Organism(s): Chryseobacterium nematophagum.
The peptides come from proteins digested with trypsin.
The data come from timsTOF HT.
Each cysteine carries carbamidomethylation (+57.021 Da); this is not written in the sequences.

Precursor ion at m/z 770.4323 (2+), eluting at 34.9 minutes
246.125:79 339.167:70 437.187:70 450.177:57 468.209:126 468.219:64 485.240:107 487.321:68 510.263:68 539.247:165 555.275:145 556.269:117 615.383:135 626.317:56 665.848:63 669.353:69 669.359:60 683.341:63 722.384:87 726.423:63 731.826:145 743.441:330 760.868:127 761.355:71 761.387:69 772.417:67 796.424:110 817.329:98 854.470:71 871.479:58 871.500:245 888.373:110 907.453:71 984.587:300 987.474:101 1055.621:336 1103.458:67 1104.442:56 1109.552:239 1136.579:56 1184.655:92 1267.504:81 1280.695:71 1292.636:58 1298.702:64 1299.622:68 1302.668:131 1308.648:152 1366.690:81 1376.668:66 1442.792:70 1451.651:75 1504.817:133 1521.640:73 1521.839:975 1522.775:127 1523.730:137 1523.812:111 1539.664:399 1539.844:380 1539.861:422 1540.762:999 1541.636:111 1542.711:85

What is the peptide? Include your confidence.
QLNEALQQQNLIK
Confidence: 0.99

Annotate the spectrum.
precursor+ at 1539.844; y9+ at 1055.621; y6+ at 743.441; y8+ at 984.587; y7+ at 871.500; b5-NH3+ at 539.247; y5+ at 615.383; b4-NH3+ at 468.209; b5+ at 556.269; b4+ at 485.240; y10+ at 1184.655; y7-NH3+ at 854.470; b8-H2O+ at 907.453; y11-H2O+ at 1280.695; b3-NH3+ at 339.167; y4+ at 487.321; y11+ at 1298.702; y6-NH3+ at 726.423; b6+ at 669.359

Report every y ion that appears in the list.
y4, y5, y6, y7, y8, y9, y10 and y11.

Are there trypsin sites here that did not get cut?
No site was missed.

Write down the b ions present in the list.
b4, b5 and b6.